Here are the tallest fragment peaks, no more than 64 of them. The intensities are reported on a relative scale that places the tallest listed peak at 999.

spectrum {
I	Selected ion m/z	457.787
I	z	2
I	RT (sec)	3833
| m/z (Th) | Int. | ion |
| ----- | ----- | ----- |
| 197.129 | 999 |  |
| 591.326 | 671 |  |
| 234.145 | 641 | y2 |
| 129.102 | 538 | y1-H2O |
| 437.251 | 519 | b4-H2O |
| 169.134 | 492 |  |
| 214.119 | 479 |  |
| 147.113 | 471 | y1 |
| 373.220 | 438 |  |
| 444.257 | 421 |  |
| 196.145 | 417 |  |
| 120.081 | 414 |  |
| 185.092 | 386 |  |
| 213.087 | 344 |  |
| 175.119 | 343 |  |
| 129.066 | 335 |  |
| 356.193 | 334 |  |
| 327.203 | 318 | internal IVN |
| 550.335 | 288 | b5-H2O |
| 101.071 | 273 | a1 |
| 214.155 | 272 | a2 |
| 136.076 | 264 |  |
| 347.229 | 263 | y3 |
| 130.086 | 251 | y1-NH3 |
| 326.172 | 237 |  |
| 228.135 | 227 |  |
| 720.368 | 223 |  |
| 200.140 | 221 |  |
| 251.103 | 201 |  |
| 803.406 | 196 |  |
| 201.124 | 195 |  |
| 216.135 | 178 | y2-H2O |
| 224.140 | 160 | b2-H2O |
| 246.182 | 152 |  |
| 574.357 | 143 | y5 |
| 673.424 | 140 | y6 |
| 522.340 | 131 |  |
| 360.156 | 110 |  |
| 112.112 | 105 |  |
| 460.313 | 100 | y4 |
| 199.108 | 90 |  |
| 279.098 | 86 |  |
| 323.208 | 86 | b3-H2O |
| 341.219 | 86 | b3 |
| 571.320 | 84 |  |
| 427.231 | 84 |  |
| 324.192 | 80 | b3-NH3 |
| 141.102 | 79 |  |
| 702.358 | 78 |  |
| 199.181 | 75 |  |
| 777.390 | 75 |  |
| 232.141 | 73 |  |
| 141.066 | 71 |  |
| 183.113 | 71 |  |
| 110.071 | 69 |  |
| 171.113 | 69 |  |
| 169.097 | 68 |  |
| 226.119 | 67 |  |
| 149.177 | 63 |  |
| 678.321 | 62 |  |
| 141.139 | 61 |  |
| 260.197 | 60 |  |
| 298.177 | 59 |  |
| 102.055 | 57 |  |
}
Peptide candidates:
  QIVNIISK (firm, 99%)
Mods: none; Elemental formula: C41H75N11O12; Source protein: Polyprenyl synthetase (ispA, D5RBT3); Residues: 137-144; Residues whose order the peaks leave open: Q1-I2

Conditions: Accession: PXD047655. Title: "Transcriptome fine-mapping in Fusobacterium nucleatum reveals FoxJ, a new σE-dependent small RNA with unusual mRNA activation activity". The sample material stems from Fusobacterium nucleatum subsp. nucleatum ATCC 23726. Recorded for this sample: strain: ATCC 23726; material: cells; genome: NZ_CP028109.1. Digestion enzyme: trypsin. Precursors were fragmented using HCD; instrument: Orbitrap Fusion.